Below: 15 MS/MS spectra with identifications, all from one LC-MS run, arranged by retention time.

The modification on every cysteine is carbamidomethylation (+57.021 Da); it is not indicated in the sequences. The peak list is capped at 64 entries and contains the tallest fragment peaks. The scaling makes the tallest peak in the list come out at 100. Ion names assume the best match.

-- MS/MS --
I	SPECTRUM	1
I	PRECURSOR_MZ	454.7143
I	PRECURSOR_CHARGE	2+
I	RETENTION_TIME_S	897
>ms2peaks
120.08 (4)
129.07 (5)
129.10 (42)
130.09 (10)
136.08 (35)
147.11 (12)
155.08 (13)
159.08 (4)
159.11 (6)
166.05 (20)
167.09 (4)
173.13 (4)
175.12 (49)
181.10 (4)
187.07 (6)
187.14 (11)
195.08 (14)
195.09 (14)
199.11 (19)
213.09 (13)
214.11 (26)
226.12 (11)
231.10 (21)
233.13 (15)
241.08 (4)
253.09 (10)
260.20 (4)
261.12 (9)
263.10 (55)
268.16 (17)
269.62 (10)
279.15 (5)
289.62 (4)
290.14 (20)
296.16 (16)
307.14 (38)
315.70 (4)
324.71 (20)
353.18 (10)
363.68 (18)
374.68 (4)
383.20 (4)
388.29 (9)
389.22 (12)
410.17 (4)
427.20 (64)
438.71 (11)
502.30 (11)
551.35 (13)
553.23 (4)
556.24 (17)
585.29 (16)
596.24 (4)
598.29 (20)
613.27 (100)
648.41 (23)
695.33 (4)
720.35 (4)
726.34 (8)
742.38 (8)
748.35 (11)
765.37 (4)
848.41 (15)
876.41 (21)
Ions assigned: 155.08: a2, 159.08: int GE-CO, 175.12: y1, 187.07: int GE, 253.09: int HD, 268.16: a3, 269.62: y4-H2O^2+, 290.14: y2, 296.16: b3, 307.14: y5^2+, 353.18: b4, 363.68: y6^2+, 410.17: y3-NH3, 427.20: y3, 556.24: y4, 596.24: y5-NH3, 613.27: y5, 726.34: y6
Call: (pyro)-QAIGEHDR
ID confidence: 99%
Calculated mass: 907.4148 Da | Share of listed intensity explained: 41% | Bond coverage: 6 of 7

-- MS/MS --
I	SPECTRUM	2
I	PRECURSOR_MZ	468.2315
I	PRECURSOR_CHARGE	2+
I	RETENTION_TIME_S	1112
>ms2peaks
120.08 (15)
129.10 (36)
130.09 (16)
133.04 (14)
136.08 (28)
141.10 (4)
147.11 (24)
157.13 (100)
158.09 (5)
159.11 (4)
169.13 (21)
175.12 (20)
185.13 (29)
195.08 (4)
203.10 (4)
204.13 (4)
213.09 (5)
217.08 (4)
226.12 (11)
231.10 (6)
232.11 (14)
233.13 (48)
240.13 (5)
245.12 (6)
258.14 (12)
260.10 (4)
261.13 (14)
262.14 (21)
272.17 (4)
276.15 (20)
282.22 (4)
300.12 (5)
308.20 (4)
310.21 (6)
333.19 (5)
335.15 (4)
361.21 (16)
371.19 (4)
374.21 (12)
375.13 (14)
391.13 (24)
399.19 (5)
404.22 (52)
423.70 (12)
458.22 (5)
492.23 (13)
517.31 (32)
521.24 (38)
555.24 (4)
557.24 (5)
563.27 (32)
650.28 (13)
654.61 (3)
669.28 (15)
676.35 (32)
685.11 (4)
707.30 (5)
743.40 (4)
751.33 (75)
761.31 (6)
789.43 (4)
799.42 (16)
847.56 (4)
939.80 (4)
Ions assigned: 129.10: y1-H2O, 130.09: y1-NH3, 133.04: imm C(cam), 147.11: y1, 157.13: a2, 185.13: b2, 261.13: y4^2+, 262.14: y2, 361.21: y3, 375.13: int CVD, 391.13: int TEC, 423.70: y7-H2O^2+, 521.24: y4, 557.24: b5-H2O, 650.28: y5, 751.33: y6
Call: ALTECVDK
ID confidence: 90%
Calculated mass: 934.4430 Da | Share of listed intensity explained: 46% | Bond coverage: 6 of 7
Another precursor seems to contribute: M(ox)LIASEEK (2+), giving 276.15: y2, 374.21: b3, 492.23: y4, 563.27: y5, 676.35: y6, 789.43: y7

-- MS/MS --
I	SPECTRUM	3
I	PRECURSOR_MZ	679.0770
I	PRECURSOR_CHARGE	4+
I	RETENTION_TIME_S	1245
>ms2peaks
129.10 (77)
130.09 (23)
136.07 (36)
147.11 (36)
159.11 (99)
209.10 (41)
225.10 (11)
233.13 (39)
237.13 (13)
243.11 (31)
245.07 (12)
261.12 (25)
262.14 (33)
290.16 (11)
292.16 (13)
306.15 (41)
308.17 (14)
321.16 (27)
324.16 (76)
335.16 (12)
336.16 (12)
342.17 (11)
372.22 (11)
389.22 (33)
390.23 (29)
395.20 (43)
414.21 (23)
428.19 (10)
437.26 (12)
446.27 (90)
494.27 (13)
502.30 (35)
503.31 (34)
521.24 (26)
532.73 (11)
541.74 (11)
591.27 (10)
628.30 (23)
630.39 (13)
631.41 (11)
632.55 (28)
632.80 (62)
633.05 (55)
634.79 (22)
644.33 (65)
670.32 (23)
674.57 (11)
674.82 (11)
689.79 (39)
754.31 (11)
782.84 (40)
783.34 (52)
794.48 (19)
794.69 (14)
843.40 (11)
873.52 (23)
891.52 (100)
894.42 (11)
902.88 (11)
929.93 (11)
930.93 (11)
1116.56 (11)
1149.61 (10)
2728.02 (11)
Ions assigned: 129.10: y1-H2O, 130.09: y1-NH3, 136.07: imm Y, 147.11: y1, 159.11: a2, 209.10: int HA, 225.10: int HS, 233.13: int PY-CO, 237.13: int VH, 245.07: int DE, 261.12: int PY, 262.14: y2, 292.16: int YK, 306.15: b3-H2O, 308.17: int VHA, 324.16: b3, 372.22: y3-H2O, 389.22: int PYK, 390.23: y3, 395.20: b4, 437.26: y7-H2O^2+, 446.27: y7^2+, 494.27: b5, 502.30: int PYKI, 503.31: y4, 521.24: b10^2+, 591.27: b12-H2O^2+, 630.39: int PYKIK, 631.41: y5, 632.55: y22^4+, 632.80: y22^4+ M+1, 633.05: y22^4+ M+2, 634.79: b13-H2O^2+, 674.57: prec-H2O^4+, 674.82: prec-NH3^4+, 782.84: b15^2+, 783.34: b15^2+ M+1, 794.48: y6, 873.52: y7-H2O, 891.52: y7, 894.42: y15^2+, 902.88: b17-H2O^2+, 929.93: y16^2+, 1149.61: y9
Call: SVHAVHSHADGTSYDEEPYKIKDK
ID confidence: 99%
Calculated mass: 2712.2780 Da | Share of listed intensity explained: 79% | Bond coverage: 15 of 23

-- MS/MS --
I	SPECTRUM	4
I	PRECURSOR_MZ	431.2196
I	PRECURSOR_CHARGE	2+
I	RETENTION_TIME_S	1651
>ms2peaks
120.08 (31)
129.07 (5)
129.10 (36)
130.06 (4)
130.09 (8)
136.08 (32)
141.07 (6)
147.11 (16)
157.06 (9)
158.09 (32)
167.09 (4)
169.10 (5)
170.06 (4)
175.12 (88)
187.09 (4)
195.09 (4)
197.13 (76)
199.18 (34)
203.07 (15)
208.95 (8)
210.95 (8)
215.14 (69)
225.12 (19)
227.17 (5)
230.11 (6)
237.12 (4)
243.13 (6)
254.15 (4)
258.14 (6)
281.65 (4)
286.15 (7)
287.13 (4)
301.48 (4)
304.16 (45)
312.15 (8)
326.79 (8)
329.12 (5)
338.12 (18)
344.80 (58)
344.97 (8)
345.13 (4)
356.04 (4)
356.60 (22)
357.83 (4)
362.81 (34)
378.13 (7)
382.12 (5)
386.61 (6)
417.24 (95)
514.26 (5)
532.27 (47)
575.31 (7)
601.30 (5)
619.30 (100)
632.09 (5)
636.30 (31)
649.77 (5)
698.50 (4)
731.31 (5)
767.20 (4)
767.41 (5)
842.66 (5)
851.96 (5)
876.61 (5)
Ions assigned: 158.09: y1-NH3, 175.12: y1, 203.07: int SD, 215.14: a2, 225.12: b2-H2O, 243.13: b2, 286.15: y2-H2O, 287.13: y2-NH3, 304.16: y2, 312.15: b3-H2O, 417.24: y3, 514.26: y4-H2O, 532.27: y4, 601.30: y5-H2O, 619.30: y5
Call: ELSDLER
ID confidence: 95%
Calculated mass: 860.4240 Da | Share of listed intensity explained: 48% | Bond coverage: 5 of 6

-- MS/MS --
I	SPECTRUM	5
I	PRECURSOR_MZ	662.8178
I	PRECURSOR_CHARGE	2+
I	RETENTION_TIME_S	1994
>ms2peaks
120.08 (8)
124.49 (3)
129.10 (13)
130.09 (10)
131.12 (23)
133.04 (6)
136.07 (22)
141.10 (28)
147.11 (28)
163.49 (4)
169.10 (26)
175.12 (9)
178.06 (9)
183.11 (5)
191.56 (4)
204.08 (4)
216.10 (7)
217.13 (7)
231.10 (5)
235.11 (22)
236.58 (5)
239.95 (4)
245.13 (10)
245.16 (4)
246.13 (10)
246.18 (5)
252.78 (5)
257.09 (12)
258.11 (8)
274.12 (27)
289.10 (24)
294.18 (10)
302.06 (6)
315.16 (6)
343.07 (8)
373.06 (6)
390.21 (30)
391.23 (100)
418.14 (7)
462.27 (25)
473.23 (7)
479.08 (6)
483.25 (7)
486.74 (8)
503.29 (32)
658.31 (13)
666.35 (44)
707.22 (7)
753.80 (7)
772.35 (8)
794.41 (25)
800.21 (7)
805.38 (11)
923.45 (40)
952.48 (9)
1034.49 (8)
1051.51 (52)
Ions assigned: 133.04: imm C(cam), 136.07: imm Y, 175.12: y1, 246.13: a2, 274.12: b2, 390.21: y3, 418.14: int CQE, 503.29: y4, 666.35: y5, 794.41: y6, 923.45: y7, 1034.49: y8-NH3, 1051.51: y8
Call: ICQEQYLTNR
ID confidence: 99%
Calculated mass: 1323.6241 Da | Share of listed intensity explained: 37% | Bond coverage: 7 of 9

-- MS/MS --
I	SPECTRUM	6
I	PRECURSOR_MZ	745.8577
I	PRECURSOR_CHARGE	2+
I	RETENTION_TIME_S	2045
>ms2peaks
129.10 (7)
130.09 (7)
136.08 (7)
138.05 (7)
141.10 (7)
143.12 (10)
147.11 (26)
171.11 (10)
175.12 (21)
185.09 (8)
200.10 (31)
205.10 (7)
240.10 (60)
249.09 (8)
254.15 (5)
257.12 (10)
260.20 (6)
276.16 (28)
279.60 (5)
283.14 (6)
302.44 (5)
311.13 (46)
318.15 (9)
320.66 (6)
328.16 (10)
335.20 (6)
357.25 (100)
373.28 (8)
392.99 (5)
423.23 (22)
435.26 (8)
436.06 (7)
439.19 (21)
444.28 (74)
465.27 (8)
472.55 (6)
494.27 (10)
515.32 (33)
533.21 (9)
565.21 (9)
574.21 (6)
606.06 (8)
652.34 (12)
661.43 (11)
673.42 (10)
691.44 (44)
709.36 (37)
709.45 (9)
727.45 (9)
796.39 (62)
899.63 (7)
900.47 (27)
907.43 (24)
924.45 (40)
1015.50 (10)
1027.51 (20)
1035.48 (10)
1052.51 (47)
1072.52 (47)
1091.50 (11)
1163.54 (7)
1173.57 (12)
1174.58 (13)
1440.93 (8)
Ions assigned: 175.12: y1, 240.10: b2, 276.16: y2, 283.14: a3, 311.13: b3, 328.16: int QAQ, 423.23: y3, 439.19: b4, 494.27: y4, 652.34: y6, 709.36: y7, 796.39: y8, 907.43: y9-NH3, 924.45: y9, 1035.48: y10-NH3, 1052.51: y10, 1163.54: y11-NH3
Call: (pyro)-QQAQQQSGGTAFTR
ID confidence: 90%
Calculated mass: 1489.6910 Da | Share of listed intensity explained: 40% | Bond coverage: 11 of 13

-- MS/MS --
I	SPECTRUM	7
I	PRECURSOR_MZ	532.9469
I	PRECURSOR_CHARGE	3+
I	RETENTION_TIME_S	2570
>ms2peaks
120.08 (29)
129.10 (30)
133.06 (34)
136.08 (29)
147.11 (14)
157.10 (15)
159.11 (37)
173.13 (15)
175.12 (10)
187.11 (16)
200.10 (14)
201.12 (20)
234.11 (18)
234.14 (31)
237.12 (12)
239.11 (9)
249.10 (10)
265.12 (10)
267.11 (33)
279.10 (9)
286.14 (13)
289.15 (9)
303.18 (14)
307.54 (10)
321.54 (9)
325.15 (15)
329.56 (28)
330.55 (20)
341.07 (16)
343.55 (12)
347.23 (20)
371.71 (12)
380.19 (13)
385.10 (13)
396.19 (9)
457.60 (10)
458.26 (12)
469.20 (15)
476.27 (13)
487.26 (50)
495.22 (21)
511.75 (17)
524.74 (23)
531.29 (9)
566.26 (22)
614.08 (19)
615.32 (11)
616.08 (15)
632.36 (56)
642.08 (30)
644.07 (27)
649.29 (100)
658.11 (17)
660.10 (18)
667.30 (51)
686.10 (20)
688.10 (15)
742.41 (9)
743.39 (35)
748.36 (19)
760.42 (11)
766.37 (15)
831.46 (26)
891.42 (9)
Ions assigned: 129.10: y1-H2O, 147.11: y1, 157.10: int GV, 173.13: int TV-CO, 200.10: int AQ, 201.12: int TV, 234.14: y2, 239.11: a2, 249.10: b2-H2O, 267.11: b2, 286.14: int GVE, 325.15: b6-H2O^2+, 347.23: y3, 371.71: y7-H2O^2+, 380.19: b3, 458.26: y4-H2O, 476.27: y4, 487.26: y14^3+, 495.22: b4, 511.75: b10^2+, 566.26: b5, 632.36: y6, 649.29: b6-H2O, 667.30: b6, 742.41: y7-H2O, 743.39: y7-NH3, 748.36: b7-H2O, 760.42: y7, 766.37: b7, 831.46: y8
Call: HEIDATVAQGVEISK
ID confidence: 99%
Calculated mass: 1595.8155 Da | Share of listed intensity explained: 55% | Bond coverage: 14 of 14

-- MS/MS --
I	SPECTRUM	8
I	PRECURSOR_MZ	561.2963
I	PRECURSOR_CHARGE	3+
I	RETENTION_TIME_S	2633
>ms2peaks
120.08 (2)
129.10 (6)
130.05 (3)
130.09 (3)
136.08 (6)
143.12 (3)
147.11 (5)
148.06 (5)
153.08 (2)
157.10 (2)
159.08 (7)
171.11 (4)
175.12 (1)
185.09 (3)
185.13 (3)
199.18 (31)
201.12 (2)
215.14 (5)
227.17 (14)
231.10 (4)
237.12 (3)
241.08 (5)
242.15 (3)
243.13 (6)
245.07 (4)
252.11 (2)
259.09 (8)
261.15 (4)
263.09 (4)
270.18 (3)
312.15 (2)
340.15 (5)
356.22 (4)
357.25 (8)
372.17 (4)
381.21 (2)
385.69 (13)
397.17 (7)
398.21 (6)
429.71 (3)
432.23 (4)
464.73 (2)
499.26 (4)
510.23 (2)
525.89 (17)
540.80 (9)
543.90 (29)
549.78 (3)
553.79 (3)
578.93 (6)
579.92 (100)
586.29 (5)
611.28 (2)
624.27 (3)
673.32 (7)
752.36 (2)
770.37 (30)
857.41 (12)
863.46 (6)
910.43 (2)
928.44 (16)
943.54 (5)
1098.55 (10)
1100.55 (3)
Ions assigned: 129.10: y1-H2O, 130.09: y1-NH3, 147.11: y1, 199.18: a2, 227.17: b2, 242.15: int GLA, 261.15: y2, 270.18: int VGL, 356.22: b3, 372.17: int LEE, 385.69: y7^2+, 398.21: y3, 464.73: y9^2+, 499.26: y4, 510.23: int PSSTH, 549.78: y11^2+, 586.29: y5, 624.27: int PSSTHN, 673.32: y6, 752.36: y7-H2O, 770.37: y7, 857.41: y8, 910.43: y9-H2O, 928.44: y9, 1098.55: y11
Call: LLEEVGLASPSSTHNK
ID confidence: 99%
Calculated mass: 1680.8683 Da | Share of listed intensity explained: 40% | Bond coverage: 12 of 15

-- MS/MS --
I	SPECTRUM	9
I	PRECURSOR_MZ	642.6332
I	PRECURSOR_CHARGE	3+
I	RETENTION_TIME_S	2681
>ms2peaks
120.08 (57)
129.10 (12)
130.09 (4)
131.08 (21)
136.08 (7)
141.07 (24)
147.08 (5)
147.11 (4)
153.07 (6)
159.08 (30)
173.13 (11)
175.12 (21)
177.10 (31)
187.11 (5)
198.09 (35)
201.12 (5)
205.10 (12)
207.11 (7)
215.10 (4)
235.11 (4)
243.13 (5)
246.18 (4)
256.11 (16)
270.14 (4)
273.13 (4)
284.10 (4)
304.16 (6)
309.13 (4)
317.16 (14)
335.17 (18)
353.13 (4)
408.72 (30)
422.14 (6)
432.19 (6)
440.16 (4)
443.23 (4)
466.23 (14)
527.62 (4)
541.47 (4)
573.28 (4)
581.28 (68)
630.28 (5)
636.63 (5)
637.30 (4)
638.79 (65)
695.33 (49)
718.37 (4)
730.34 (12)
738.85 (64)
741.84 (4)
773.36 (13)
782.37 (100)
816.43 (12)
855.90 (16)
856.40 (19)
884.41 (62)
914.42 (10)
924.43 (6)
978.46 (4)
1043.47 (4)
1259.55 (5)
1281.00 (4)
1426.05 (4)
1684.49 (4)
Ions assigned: 120.08: imm F, 131.08: a2, 141.07: b2-H2O, 159.08: b2, 173.13: int SI-CO, 175.12: y1, 177.10: int GF-CO, 198.09: b3-H2O, 201.12: int SI, 205.10: int GF, 207.11: int FS-CO, 235.11: int FS, 304.16: y2, 408.72: y6^2+, 432.19: b5-H2O, 443.23: y3-NH3, 466.23: y7^2+, 581.28: y9^2+, 636.63: prec-H2O^3+, 638.79: y10^2+, 695.33: y11^2+, 738.85: y12^2+, 773.36: y13-H2O^2+, 782.37: y13^2+, 816.43: y6, 855.90: y14^2+, 856.40: y14^2+ M+1, 884.41: y15^2+, 914.42: y7-NH3, 1043.47: y8-NH3, 1259.55: y10-NH3
Call: GTGFSSIDTEDENLRER
ID confidence: 99%
Calculated mass: 1924.8763 Da | Share of listed intensity explained: 81% | Bond coverage: 11 of 16

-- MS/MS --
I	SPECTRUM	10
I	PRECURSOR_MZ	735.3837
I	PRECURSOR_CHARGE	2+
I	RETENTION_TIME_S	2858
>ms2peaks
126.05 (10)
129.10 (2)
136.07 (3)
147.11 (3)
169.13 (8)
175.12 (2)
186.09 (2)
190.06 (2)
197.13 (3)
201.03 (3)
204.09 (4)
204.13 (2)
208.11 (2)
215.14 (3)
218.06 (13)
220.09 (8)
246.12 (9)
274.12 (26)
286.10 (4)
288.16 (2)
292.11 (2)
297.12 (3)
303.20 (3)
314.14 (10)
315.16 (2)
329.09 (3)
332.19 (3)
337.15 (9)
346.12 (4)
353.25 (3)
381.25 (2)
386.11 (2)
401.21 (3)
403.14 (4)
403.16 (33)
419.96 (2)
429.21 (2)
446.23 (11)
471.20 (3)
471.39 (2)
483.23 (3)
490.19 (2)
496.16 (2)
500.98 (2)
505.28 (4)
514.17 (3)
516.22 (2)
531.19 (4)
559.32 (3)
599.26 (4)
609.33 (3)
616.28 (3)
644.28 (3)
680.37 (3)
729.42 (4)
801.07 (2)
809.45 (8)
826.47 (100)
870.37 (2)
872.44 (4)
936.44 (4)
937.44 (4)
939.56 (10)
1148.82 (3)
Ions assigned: 129.10: y1-H2O, 147.11: y1, 186.09: int GQ, 190.06: a2, 218.06: b2, 314.14: int GQQ, 315.16: y3-NH3, 332.19: y3, 346.12: int CGQ, 381.25: int IPGL, 386.11: b4-NH3, 403.14: b4, 429.21: y4-NH3, 446.23: y4, 514.17: b5-NH3, 531.19: b5, 559.32: y5, 609.33: int PGLINN, 616.28: a6, 644.28: b6, 729.42: y7, 809.45: y8-NH3, 826.47: y8, 939.56: y9
Call: GCGQQIPGLINNAK
ID confidence: 98%
Calculated mass: 1468.7456 Da | Share of listed intensity explained: 51% | Bond coverage: 9 of 13

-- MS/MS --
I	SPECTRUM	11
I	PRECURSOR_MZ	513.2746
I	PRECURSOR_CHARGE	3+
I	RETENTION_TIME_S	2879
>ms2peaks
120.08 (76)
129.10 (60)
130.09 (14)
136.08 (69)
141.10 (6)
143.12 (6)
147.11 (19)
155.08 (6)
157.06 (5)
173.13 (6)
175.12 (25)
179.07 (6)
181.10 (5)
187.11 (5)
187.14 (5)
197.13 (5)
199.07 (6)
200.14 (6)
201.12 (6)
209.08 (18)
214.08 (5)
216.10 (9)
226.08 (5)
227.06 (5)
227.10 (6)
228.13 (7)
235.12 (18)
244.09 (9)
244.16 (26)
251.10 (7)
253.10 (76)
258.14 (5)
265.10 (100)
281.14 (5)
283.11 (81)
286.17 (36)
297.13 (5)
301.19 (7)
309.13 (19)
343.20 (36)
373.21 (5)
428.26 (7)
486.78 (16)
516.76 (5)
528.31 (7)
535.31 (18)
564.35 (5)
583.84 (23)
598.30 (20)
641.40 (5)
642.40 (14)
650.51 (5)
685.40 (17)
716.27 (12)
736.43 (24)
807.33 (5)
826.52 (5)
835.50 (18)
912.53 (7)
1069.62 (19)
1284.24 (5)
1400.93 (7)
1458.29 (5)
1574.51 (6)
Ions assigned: 136.08: imm Y, 175.12: y1, 216.10: a2, 226.08: b2-H2O, 227.06: b2-NH3, 244.09: b2, 286.17: int TAL, 486.78: y8^2+, 535.31: y9^2+, 564.35: y4, 583.84: y10^2+, 736.43: y6, 835.50: y7, 1069.62: y9
Call: NEQPPHVTALYLR
ID confidence: 99%
Calculated mass: 1536.8049 Da | Share of listed intensity explained: 26% | Bond coverage: 8 of 12

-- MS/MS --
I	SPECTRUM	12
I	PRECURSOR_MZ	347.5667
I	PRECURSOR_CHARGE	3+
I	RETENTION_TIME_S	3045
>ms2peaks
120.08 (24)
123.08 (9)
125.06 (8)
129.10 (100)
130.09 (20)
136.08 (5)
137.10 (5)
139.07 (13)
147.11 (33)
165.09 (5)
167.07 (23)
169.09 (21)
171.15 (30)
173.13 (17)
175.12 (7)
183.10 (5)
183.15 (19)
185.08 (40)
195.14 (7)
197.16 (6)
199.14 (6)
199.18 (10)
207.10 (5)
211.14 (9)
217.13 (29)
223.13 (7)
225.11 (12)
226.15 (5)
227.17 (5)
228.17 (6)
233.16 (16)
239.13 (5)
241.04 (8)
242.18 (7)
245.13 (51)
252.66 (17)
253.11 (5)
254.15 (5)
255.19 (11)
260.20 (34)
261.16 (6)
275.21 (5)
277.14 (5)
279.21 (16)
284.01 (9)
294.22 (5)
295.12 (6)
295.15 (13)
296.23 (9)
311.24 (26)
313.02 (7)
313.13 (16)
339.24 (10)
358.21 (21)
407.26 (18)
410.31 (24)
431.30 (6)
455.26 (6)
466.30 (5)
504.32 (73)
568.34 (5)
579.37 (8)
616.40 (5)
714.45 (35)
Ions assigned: 120.08: imm F, 129.10: y1-H2O, 130.09: y1-NH3, 147.11: y1, 171.15: a2, 199.14: b2, 242.18: y2-H2O, 252.66: y4^2+, 260.20: y2, 339.24: int KPL, 358.21: int LPF, 407.26: y3, 455.26: int PLPF, 504.32: y4, 568.34: int PLPFL, 714.45: y6
Call: VVKPLPFLK
ID confidence: 99%
Calculated mass: 1039.6794 Da | Share of listed intensity explained: 45% | Bond coverage: 6 of 8

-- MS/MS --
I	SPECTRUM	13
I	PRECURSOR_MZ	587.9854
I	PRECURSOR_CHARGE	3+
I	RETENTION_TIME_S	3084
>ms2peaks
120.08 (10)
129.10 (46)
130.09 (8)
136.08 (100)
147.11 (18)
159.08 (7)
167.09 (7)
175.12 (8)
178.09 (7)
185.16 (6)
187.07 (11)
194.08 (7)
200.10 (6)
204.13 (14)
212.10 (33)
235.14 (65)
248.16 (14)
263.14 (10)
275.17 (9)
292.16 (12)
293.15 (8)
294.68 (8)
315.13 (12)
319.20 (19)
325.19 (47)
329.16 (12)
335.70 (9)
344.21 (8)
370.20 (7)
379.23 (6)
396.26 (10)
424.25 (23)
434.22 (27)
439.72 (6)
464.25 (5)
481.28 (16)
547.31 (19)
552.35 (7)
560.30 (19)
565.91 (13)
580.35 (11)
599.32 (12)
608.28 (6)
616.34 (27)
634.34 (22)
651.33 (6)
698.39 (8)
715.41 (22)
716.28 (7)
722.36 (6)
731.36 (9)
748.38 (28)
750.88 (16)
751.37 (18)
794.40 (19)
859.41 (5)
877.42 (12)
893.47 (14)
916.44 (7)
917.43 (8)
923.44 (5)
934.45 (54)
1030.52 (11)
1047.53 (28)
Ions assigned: 129.10: y1-H2O, 130.09: y1-NH3, 136.08: imm Y, 147.11: y1, 159.08: int GE-CO, 187.07: int GE, 212.10: int PN, 248.16: y2, 292.16: b2, 319.20: y3, 325.19: int PNL, 424.25: int PNLV, 434.22: y4, 547.31: y5, 599.32: b5-NH3, 616.34: b5, 634.34: y6, 698.39: b6-NH3, 715.41: b6, 731.36: y7-NH3, 748.38: y7, 859.41: y8-H2O, 877.42: y8, 916.44: y9-H2O, 917.43: y9-NH3, 934.45: y9, 1047.53: y10
Call: YKPNLVLGENSLDATK
ID confidence: 99%
Calculated mass: 1760.9309 Da | Share of listed intensity explained: 60% | Bond coverage: 12 of 15

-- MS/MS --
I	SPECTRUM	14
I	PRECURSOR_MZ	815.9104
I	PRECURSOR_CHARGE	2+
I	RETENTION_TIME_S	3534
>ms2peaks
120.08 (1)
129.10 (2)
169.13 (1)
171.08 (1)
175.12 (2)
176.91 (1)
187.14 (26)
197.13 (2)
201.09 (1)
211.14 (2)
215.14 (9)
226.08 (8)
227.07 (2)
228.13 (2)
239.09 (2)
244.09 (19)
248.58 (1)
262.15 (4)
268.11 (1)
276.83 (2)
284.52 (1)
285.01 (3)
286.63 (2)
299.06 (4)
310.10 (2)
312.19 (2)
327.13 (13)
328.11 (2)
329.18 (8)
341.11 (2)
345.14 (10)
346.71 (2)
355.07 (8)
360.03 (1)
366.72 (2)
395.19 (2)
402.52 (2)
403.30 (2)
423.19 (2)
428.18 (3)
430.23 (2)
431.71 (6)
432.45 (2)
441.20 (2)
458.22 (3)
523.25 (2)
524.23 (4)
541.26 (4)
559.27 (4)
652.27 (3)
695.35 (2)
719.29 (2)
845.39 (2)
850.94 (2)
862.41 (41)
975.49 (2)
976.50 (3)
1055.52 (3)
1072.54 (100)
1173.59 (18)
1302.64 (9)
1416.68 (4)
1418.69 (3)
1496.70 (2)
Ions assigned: 175.12: y1, 187.14: a2, 197.13: b2-H2O, 211.14: int PL, 215.14: b2, 226.08: int NE-H2O, 228.13: int LN, 244.09: int NE, 262.15: y2, 312.19: int TPL, 327.13: int NET-H2O, 329.18: b3, 345.14: int NET, 430.23: a4, 431.71: y7^2+, 441.20: b4-NH3, 458.22: b4, 541.26: b5-H2O, 559.27: b5, 652.27: y5, 845.39: y7-NH3, 862.41: y7, 975.49: y8, 976.50: y8 M+1, 1055.52: y9-NH3, 1072.54: y9, 1173.59: y10, 1302.64: y11, 1416.68: y12
Call: TLNETPLPLCTESR
ID confidence: 99%
Calculated mass: 1629.8032 Da | Share of listed intensity explained: 81% | Bond coverage: 9 of 13

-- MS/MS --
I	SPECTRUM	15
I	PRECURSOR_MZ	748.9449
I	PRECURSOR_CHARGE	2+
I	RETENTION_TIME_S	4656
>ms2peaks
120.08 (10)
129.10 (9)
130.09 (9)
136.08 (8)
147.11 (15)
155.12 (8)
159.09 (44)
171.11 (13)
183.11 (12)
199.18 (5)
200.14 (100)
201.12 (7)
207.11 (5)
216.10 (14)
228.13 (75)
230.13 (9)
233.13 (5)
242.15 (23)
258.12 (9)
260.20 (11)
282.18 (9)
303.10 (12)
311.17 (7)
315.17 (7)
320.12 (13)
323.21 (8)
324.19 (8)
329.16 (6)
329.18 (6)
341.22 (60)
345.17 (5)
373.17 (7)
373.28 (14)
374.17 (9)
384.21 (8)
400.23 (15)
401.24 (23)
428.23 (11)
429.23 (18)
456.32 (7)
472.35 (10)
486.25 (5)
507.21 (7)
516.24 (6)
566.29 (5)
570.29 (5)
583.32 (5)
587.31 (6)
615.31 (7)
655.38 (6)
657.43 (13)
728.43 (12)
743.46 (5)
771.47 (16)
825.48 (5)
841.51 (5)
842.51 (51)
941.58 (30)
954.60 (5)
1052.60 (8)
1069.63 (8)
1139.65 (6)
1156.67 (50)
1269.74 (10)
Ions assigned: 129.10: y1-H2O, 130.09: y1-NH3, 147.11: y1, 171.11: int VA, 183.11: int IS-H2O, 200.14: a2, 201.12: int IS, 216.10: int SQ, 228.13: b2, 260.20: y2, 311.17: int ISQ-H2O, 315.17: int SQV, 323.21: b3-H2O, 324.19: b3-NH3, 329.18: int ISQ, 341.22: b3, 373.28: y3, 472.35: y4, 655.38: b6, 657.43: y6, 771.47: y7, 825.48: y8-NH3, 842.51: y8, 941.58: y9, 1052.60: y10-NH3, 1069.63: y10, 1139.65: y11-NH3, 1156.67: y11, 1269.74: y12
Call: NLISQVANGQVLIK
ID confidence: 99%
Calculated mass: 1495.8722 Da | Share of listed intensity explained: 63% | Bond coverage: 11 of 13

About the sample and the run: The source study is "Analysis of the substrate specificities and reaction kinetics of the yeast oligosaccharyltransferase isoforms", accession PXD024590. Species of origin: Saccharomyces cerevisiae. Sample conditions: strain: BY4742 derivative; material: purified oligosaccharyltransferase complex; genotype: OST3 complex only (ost6 deletion, OST3 overexpression, OST4-1D4 tag); extract: tryptic peptides, EndoH deglycosylated. The digestion used trypsin. Peptides were fragmented with HCD and the spectra were recorded on Q Exactive.